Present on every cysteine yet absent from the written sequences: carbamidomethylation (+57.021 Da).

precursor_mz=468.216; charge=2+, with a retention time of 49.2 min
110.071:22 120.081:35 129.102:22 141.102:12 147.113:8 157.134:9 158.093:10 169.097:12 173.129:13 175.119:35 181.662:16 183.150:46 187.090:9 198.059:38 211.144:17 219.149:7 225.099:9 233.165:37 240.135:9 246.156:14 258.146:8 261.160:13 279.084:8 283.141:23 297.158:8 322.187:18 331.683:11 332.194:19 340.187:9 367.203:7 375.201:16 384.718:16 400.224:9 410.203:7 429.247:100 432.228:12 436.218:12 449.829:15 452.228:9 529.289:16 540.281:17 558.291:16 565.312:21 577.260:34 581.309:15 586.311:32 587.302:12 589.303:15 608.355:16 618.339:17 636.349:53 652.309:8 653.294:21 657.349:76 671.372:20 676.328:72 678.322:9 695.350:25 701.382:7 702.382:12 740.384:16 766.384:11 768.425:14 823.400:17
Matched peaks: 175.119 y(1); 529.289 y(4); 586.311 y(5); 657.349 y(6); 279.084 b(2); 158.093 y(1)-17; 436.218 precursor-64(2+)
Peptide: M(+15.99)MAGPAWR (prob. 50%); alternatively MM(+15.99)AGPAWR (prob. 40%)
These differ only in where the modification sits.
Taxon: Mycobacterium tuberculosis
Measured neutral mass: 934.417 Da
Probably co-isolated: ALHSVGAPLEPGQK (3+, m/z 468.59): 147.113 y(1); 322.187 b(3); 332.194 y(3); 429.247 y(4); 558.291 y(5); 565.312 b(6); 636.349 b(7); 671.372 y(6); 768.425 y(7)

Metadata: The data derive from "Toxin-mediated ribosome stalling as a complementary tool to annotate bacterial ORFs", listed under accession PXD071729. The material is from Mycobacterium tuberculosis H37Rv. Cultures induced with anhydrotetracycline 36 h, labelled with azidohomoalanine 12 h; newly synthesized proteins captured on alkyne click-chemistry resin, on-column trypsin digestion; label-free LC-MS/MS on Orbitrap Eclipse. Proteins were proteolysed with trypsin. The instrument used was Orbitrap Eclipse.